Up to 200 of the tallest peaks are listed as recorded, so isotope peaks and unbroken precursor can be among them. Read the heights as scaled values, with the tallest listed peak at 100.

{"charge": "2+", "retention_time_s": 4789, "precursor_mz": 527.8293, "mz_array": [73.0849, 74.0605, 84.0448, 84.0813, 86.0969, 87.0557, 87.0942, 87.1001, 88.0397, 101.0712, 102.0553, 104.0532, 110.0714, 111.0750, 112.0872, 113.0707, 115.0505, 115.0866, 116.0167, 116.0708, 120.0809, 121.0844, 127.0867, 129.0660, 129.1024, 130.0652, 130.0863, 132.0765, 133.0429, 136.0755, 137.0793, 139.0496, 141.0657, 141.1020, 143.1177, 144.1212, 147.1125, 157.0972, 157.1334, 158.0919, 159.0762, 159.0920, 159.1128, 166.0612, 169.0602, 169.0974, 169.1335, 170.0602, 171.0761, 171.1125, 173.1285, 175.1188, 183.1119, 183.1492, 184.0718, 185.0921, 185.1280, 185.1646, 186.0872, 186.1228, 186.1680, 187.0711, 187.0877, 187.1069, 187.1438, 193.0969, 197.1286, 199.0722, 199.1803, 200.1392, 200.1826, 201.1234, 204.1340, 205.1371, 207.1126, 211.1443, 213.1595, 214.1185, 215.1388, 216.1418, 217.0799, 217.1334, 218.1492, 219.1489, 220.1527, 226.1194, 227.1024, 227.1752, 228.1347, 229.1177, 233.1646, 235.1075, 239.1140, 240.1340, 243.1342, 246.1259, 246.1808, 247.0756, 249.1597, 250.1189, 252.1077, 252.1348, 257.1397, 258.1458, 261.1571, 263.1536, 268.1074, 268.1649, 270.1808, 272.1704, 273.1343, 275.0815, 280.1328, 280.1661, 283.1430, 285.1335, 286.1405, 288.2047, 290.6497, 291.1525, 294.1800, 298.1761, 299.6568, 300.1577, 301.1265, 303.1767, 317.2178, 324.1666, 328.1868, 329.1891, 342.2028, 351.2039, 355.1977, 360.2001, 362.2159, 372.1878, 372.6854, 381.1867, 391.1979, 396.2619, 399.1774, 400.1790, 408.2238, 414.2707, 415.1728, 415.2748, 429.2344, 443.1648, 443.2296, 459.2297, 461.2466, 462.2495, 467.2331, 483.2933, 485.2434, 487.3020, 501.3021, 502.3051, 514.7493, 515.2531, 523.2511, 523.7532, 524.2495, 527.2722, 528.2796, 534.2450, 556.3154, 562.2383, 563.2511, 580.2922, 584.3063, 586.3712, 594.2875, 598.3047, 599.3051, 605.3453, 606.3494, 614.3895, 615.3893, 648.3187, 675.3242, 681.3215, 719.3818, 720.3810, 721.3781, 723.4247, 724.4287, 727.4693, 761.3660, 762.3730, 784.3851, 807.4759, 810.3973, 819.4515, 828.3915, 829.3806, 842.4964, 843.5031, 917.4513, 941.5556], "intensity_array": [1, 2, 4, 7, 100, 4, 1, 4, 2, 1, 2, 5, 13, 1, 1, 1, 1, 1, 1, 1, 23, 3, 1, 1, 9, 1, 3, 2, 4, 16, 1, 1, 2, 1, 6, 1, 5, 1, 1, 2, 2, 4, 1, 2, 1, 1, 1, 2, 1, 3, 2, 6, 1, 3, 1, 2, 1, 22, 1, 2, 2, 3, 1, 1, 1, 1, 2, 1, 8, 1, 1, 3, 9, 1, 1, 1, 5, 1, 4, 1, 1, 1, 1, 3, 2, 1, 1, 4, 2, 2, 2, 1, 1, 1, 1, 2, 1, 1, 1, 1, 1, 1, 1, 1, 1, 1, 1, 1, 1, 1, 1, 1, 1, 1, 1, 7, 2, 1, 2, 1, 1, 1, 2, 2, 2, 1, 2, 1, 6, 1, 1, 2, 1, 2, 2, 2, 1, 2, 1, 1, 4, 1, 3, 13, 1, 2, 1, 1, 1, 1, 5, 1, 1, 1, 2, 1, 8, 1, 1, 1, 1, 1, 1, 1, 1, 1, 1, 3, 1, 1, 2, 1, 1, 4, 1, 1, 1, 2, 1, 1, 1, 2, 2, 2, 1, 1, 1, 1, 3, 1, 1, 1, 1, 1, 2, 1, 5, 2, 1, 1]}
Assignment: IVDLISPIGK
Posterior probability: 99%
Calculated monoisotopic mass: 1053.6434 Da
Neutral mass: 1053.644 Da
Labelled peaks: 147.1125 y1, 204.1340 y2, 317.2178 y3, 414.2707 y4, 501.3021 y5, 614.3895 y6, 727.4693 y7, 842.4964 y8, 213.1595 b2, 328.1868 b3, 129.1024 y1-H2O, 130.0863 y1-NH3, 186.1228 y2-H2O, 187.1069 y2-NH3, 396.2619 y4-H2O, 483.2933 y5-H2O, 185.1646 a2, 143.1177 internal IG-CO, 157.0972 internal SP-CO, 171.1125 internal IG, 173.1285 internal IS-CO, 183.1119 internal IS-H2O, 183.1492 internal PI-CO, 185.0921 internal SP, 199.1803 internal LI-CO, 201.1234 internal IS, 211.1443 internal PI, 227.1752 internal LI, 229.1177 internal DL, 268.1649 internal PIG, 280.1661 internal ISP-H2O, 298.1761 internal ISP, 342.2028 internal DLI, 355.1977 internal SPIG, 429.2344 internal DLIS, 84.0813 imm(K-NH3), 86.0969 imm(L/I), 88.0397 imm(D), 87.1001 imm(L/I) isotope, 144.1212 internal IG-CO isotope, 186.1680 a2 isotope, 200.1826 internal LI-CO isotope, 205.1371 y2 isotope, 329.1891 b3 isotope, 415.2748 y4 isotope, 502.3051 y5 isotope, 615.3893 y6 isotope, 843.5031 y8 isotope
Looks chimeric with: FHNYINC[+57.0215]IEGVYHTGQR, charge 4, m/z 527.75; its peaks: 175.1188 y1, 285.1335 b2, 303.1767 y2, 360.2001 y3, 399.1774 b3, 461.2466 y4, 562.2383 b4, 598.3047 y5, 675.3242 b5, 761.3660 y6, 917.4513 y8

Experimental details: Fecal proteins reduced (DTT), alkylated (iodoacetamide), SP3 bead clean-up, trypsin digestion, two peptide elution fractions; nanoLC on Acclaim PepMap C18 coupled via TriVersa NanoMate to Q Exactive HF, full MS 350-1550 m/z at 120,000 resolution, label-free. Recorded for this sample: organism: human gut metagenome; material: feces. The protease used was trypsin. Tandem mass spectra were obtained on Q Exactive HF.